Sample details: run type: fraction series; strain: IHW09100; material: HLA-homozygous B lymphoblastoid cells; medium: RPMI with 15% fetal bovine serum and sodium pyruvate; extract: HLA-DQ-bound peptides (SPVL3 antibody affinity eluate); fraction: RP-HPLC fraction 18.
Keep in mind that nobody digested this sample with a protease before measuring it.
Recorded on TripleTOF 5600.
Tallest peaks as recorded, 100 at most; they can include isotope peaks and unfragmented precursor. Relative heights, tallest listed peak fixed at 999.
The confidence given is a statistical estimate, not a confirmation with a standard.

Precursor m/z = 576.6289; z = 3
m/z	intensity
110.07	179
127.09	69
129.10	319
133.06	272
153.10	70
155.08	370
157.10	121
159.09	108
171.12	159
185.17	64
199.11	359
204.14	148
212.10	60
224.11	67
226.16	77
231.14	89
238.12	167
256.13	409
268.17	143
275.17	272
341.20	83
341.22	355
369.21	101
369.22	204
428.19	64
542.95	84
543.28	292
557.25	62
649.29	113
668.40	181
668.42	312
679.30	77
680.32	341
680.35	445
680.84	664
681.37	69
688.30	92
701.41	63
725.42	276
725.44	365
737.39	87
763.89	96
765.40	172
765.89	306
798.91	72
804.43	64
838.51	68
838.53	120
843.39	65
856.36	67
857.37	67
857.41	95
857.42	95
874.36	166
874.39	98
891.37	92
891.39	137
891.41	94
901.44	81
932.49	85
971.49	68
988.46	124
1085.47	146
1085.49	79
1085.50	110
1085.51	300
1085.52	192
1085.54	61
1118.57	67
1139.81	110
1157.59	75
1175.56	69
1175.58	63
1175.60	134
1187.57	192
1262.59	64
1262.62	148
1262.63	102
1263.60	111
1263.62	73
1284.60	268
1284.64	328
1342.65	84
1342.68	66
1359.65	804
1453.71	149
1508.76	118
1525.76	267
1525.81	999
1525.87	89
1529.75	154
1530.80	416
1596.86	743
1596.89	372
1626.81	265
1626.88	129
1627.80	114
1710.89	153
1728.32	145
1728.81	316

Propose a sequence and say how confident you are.
- TPGLPSGWEERKDAKG: confident

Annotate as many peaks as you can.
204.14,y2
275.17,y3
932.49,y8
1118.57,y9
1175.58,y10
1262.62,y11
1359.65,y12
680.35,y12++
1529.75,y14
765.40,y14++
1626.81,y15
542.95,y15+++
199.11,b2
256.13,b3
369.21,b4
1453.71,b13
1157.59,y10-H2O
1342.65,y12-NH3
238.12,b3-H2O
171.12,a2
341.22,a4
159.09,Imm-W
1263.62,y11 13C